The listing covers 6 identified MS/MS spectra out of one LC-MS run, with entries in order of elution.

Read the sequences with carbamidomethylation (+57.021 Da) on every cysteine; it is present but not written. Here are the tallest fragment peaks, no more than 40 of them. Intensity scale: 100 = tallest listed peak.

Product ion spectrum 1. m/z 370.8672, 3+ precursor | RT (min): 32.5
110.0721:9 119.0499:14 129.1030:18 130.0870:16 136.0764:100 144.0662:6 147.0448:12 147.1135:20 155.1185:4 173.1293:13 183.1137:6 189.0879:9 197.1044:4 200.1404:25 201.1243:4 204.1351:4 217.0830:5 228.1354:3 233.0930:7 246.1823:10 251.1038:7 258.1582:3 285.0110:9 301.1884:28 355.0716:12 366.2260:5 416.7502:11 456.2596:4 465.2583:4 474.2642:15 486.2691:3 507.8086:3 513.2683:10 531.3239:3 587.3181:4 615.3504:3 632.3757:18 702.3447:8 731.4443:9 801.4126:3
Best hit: YDTVTREVK - 99%
Annotated peaks:
136.0764,Imm-Y
147.1135,y(1)
632.3757,y(5)
129.1030,y(1)-H2O
130.0870,y(1)-NH3
474.2642,y(8)²⁺
173.1293,internal-TV-CO
416.7502,y(7)²⁺
246.1823,y(2)
731.4443,y(6)
189.0879,internal-DT-CO
251.1038,a(2)
183.1137,internal-TV-H2O
217.0830,internal-DT
366.2260,y(6)²⁺
465.2583,y(8)-H2O²⁺
201.1243,internal-TV
486.2691,internal-VTRE
615.3504,y(5)-NH3
258.1582,internal-TR
531.3239,y(4)

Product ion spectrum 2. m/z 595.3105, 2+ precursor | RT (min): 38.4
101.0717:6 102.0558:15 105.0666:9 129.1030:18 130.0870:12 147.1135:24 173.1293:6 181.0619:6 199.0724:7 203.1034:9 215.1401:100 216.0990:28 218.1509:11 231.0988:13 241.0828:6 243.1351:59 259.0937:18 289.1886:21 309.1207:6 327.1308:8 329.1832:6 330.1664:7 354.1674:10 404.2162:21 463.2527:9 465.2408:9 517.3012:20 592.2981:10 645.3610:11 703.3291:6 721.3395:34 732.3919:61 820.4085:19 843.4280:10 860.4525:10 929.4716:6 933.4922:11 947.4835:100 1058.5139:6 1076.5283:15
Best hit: LESQSQLDAAK - 99%
Annotated peaks:
215.1401,a(2)
947.4835,y(9)
732.3919,y(7)
243.1351,b(2)
216.0990,internal-SQ
147.1135,y(1)
404.2162,y(4)
289.1886,y(3)
517.3012,y(5)
129.1030,y(1)-H2O
102.0558,Imm-E
1076.5283,y(10)
130.0870,y(1)-NH3
218.1509,y(2)
645.3610,y(6)
843.4280,y(8)-NH3
860.4525,y(8)
465.2408,y(9)-H2O²⁺
330.1664,b(3)
101.0717,Imm-Q
929.4716,y(9)-H2O
1058.5139,y(10)-H2O
329.1832,internal-SQL

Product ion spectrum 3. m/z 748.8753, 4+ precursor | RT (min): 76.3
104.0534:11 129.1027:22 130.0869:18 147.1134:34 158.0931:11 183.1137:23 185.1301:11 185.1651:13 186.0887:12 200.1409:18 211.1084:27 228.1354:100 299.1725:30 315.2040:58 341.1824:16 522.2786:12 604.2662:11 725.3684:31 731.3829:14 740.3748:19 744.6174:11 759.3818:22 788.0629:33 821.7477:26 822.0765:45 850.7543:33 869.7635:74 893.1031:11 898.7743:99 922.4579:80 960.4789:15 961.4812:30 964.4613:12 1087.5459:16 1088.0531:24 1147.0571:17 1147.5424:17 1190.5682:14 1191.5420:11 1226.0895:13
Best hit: LNASGSTSTPAPSRTASFSESRADEVAPAK - 90%
Annotated peaks:
228.1354,b(2)
898.7743,y(27)³⁺
922.4579,y(28)³⁺
315.2040,y(3)
822.0765,y(24)³⁺ M+1
147.1134,y(1)
850.7543,y(25)³⁺
788.0629,y(23)³⁺
725.3684,y(21)³⁺
299.1725,b(3)
211.1084,b(2)-NH3
821.7477,y(24)³⁺
1088.0531,y(21)²⁺ M+1
129.1027,y(1)-H2O
130.0869,y(1)-NH3
200.1409,a(2)
1087.5459,y(21)²⁺
960.4789,y(29)³⁺
186.0887,internal-NA
522.2786,y(10)²⁺
158.0931,internal-NA-CO
744.6174,parent-NH3⁴⁺

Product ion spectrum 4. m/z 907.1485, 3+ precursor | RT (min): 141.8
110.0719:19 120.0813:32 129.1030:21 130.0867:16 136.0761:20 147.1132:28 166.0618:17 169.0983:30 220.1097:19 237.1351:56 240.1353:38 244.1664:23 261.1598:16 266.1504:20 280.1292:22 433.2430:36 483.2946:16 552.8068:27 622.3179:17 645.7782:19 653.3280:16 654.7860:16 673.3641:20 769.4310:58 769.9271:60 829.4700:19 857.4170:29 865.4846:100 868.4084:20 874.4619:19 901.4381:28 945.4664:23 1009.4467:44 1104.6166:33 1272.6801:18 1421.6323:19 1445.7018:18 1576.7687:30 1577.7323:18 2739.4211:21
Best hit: SVSPQAEPVWTPPAPAPAAPPSTPAAPK - 90%
Annotated peaks:
865.4846,y(9)
769.9271,y(17)²⁺ M+1
769.4310,y(17)²⁺
240.1353,internal-APA
433.2430,y(9)²⁺
1104.6166,y(12)
169.0983,b(2)-H2O
147.1132,y(1)
552.8068,y(12)²⁺
244.1664,y(2)
129.1030,y(1)-H2O
266.1504,internal-PPA
1272.6801,y(14)
622.3179,internal-PQAEPV
130.0867,y(1)-NH3
483.2946,y(5)

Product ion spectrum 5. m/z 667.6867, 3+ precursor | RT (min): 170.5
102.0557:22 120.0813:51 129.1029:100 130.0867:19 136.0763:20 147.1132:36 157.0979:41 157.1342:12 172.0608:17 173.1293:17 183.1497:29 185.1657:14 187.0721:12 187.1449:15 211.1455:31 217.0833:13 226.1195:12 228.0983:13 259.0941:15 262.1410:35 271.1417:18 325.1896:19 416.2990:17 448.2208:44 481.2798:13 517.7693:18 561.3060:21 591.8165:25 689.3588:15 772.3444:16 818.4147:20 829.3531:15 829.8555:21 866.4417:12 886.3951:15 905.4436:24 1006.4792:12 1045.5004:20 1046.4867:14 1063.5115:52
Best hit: GVNPLVGSTLGTSEQIWDK - 99%
Annotated peaks:
129.1029,a(2)
1063.5115,y(9)
448.2208,y(3)
157.0979,b(2)
147.1132,y(1)
262.1410,y(2)
211.1455,internal-PL
183.1497,internal-PL-CO
905.4436,y(7)
102.0557,Imm-E
561.3060,y(4)
818.4147,y(6)
1045.5004,y(9)-H2O
325.1896,internal-NPL
130.0867,y(1)-NH3
271.1417,b(3)
689.3588,y(5)
1046.4867,y(9)-NH3
217.0833,internal-SE
481.2798,b(5)

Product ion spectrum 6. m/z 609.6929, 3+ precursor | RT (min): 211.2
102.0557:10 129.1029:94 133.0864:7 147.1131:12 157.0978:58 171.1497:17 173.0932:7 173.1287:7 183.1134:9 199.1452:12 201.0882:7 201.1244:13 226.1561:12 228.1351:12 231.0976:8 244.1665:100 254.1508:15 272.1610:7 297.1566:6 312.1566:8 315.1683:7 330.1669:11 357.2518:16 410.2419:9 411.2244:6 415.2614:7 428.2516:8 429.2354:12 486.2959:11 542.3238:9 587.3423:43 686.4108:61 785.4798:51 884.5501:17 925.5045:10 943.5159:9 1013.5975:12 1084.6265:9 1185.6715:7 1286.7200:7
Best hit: GVASLLTTAEVVVTEIPK - 99%
Annotated peaks:
244.1665,y(2)
129.1029,a(2)
686.4108,y(6)
157.0978,b(2)
785.4798,y(7)
587.3423,y(5)
884.5501,y(8)
171.1497,internal-VV-CO
357.2518,y(3)
254.1508,internal-ASL-H2O
201.1244,internal-SL
226.1561,y(2)-H2O
429.2354,internal-VVTE
147.1131,y(1)
1013.5975,y(9)
228.1351,b(3)
199.1452,internal-VV
486.2959,y(4)
330.1669,internal-VTE
102.0557,Imm-E
925.5045,b(10)-H2O
183.1134,internal-SL-H2O
1084.6265,y(10)
943.5159,b(10)
410.2419,b(5)-H2O
428.2516,b(5)
231.0976,internal-TE
312.1566,internal-VTE-H2O
1185.6715,y(11)
315.1683,b(4)
272.1610,internal-ASL
1286.7200,y(12)
201.0882,internal-AE
173.1287,internal-SL-CO
173.0932,internal-TA
297.1566,b(4)-H2O

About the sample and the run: Sample source (organism): Homo sapiens. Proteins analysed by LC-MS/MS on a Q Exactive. Recorded for this sample: method: Q Exactive, LC-MS/MS. Ions fragmented via HCD.